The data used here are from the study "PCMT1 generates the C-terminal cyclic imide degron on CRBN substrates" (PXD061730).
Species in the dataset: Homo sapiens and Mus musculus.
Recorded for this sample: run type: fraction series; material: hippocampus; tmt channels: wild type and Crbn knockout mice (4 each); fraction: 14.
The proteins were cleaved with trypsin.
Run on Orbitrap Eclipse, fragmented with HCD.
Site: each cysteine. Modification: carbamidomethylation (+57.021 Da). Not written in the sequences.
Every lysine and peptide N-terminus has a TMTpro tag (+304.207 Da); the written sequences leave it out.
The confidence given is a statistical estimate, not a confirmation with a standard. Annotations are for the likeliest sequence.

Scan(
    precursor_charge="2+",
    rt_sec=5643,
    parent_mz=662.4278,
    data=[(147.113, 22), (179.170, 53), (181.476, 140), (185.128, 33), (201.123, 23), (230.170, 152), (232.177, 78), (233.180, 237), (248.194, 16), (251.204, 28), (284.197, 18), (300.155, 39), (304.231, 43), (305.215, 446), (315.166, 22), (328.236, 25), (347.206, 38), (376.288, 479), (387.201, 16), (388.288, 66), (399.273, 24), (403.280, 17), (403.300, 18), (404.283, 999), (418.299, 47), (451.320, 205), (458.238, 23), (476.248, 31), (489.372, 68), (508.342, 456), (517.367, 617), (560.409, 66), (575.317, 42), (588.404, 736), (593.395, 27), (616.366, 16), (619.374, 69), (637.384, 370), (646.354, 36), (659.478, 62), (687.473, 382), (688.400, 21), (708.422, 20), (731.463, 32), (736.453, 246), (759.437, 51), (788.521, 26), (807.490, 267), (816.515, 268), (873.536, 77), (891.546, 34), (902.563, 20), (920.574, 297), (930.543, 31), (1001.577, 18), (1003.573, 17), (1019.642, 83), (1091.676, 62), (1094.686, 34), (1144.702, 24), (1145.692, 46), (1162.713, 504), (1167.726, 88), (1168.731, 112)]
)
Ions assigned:
mz,ion
451.320,y(1)
508.342,y(2)
637.384,y(3)
736.453,y(4)
807.490,y(5)
920.574,y(6)
404.283,b(1)
517.367,b(2)
588.404,b(3)
687.473,b(4)
816.515,b(5)
873.536,b(6)
619.374,y(3)-H2O
902.563,y(6)-H2O
376.288,a(1)
489.372,a(2)
560.409,a(3)
659.478,a(4)
788.521,a(5)
185.128,internal LA
284.197,internal LAV
300.155,internal AVE
305.215,intact tag
Candidate: VLAVEGK
Confidence in the match: 99%
Not ruled out: none
Modifications: only the fixed ones
Calculated mass: 1322.8419 Da
Error: -0.6 ppm
Intensity explained: 72%
Backbone bonds with an ion: 6 of 6
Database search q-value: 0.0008
Residues the ladder does not order: none